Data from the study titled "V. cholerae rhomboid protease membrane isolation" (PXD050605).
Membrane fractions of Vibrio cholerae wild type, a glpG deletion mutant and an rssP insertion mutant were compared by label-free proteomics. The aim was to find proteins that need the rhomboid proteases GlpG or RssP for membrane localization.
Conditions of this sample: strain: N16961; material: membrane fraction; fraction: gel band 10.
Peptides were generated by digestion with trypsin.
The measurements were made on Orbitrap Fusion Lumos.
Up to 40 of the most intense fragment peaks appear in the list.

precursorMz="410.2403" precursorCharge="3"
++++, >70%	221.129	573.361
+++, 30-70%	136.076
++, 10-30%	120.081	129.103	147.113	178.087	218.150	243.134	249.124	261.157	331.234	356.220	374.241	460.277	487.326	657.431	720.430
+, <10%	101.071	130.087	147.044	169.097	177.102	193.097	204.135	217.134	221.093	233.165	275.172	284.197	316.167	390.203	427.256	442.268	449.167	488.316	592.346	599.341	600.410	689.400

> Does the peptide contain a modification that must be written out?
No modification to report.

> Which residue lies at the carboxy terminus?
Lysine, written K.

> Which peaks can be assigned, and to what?
147.113: y1; 204.135: y2; 275.172: y3; 374.241: y4; 261.157: y5^2; 592.346: y6; 689.400: y7; 129.103: y1-H2O; 130.087: y1-NH3; 120.081: immonium F

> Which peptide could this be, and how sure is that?
* IAAANVPAFVAGK - 99%

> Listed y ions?
y1, y2, y3, y4, y5, y6 and y7.

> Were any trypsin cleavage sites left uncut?
No, none.